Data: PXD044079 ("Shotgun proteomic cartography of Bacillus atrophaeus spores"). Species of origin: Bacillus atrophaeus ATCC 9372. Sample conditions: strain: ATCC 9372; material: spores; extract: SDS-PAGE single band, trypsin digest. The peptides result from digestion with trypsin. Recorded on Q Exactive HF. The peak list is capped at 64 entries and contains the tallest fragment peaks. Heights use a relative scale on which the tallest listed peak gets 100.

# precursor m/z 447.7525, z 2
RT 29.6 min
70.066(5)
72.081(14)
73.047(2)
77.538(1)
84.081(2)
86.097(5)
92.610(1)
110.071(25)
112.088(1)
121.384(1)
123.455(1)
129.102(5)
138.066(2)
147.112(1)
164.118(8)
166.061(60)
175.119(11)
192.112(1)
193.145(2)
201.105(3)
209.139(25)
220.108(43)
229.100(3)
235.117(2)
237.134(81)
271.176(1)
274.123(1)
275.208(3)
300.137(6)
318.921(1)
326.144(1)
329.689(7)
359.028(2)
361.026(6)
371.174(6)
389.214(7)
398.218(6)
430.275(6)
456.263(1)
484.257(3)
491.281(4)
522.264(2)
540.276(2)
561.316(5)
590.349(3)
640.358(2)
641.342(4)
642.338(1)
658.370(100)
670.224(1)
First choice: VHPMAALR
Posterior probability: 99%
Calculated mass: 893.4905 Da; Precursor mass error: -0.1 ppm; Bond coverage: 5 of 7; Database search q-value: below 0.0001; Protein match: Citrate synthase (BATR1942_12355, A0ABM5LZZ4); Residues: 88-95; Residues the ladder does not order: A5-L7
Peaks accounted for:
ion	m/z
immonium P	70.066
immonium V	72.081
immonium L/I	86.097
immonium H	110.071
immonium R-NH3	112.088
y1	175.119
internal PM-CO	201.105
a2	209.139
internal PM	229.100
internal HP	235.117
b2	237.134
y2-NH3	271.176
internal MAA	274.123
internal PMA	300.137
y6^2+	329.689
internal PMAA	371.174
y7^2+	398.218
y4	430.275
internal PMAAL	484.257
y5	561.316
y6-NH3	641.342
y6	658.370